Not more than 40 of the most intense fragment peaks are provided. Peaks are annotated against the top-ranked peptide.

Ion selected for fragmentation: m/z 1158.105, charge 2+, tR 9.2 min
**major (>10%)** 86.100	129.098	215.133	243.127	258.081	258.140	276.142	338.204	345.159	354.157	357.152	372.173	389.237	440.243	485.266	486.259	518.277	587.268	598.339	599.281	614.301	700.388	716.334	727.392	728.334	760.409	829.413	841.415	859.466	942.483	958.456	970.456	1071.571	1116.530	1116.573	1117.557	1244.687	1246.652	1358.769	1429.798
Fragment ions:
389.237  y3
518.277  y4
760.409  y6
859.466  y7
1116.573  y9
485.266  b4
614.301  b5
727.392  b6
958.456  b8
258.140  y2-H2O
338.204  b3-H2O
345.159  internal LC(cam)A
Proposed peptides:
  EILEELC(cam)ALKPC(cam)VLEEIEK, probability 0.50
  EILEELC(cam)ALKPC(cam)VLEELEK, probability 0.50
The sequence fits with Ile and with Leu.

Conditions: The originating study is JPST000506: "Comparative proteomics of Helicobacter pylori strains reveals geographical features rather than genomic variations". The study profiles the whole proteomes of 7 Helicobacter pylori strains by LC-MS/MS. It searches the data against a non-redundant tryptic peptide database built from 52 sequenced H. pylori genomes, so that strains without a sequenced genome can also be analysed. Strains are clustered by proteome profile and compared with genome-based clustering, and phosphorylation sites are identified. Conditions of this sample: organism: Helicobacter pylori. Enzyme used for proteolysis: trypsin.